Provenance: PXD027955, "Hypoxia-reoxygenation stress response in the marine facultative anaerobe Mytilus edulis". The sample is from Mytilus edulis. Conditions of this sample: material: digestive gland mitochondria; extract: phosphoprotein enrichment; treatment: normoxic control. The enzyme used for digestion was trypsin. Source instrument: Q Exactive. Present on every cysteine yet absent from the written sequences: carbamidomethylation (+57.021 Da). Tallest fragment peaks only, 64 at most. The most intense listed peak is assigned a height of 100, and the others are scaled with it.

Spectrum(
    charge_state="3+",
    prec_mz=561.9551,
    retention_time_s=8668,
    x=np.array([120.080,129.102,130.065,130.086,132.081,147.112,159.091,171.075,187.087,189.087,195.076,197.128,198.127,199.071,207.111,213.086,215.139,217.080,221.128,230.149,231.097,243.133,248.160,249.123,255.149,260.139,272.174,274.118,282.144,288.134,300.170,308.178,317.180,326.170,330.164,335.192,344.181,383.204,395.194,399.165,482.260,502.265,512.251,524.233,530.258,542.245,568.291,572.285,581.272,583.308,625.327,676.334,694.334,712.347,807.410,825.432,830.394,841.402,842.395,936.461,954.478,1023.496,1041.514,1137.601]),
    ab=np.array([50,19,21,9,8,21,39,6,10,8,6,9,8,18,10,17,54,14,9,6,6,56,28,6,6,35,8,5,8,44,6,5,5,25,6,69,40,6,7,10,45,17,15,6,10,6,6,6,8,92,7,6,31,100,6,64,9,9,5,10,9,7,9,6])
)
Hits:
1) LETWLSELETFSTK, 0.99
Formula: C77H118N16O26
Intensity explained: 85%
Precursor neutral mass: 1682.843 Da
Peaks accounted for: 120.080 F immonium, 129.102 y1-H2O, 130.086 y1-NH3, 147.112 y1, 159.091 W immonium, 171.075 ST-H2O internal, 189.087 ST internal, 199.071 SE-H2O internal, 213.086 ET-H2O internal, 215.139 a2, 217.080 SE internal, 221.128 TF-CO internal, 230.149 y2-H2O, 231.097 ET internal, 243.133 b2, 248.160 y2, 249.123 TF internal, 260.139 TW-CO internal, 272.174 WL-CO internal, 288.134 TW internal, 300.170 WL internal, 317.180 y3-H2O, 326.170 b3-H2O, 330.164 LSE internal, 335.192 y3, 344.181 b3, 482.260 y4, 502.265 a4, 512.251 b4-H2O, 530.258 b4, 583.308 y5, 625.327 b5-H2O, 694.334 y6-H2O, 712.347 y6, 825.432 y7, 841.402 b7-H2O, 936.461 y8-H2O, 954.478 y8, 1023.496 y9-H2O, 1041.514 y9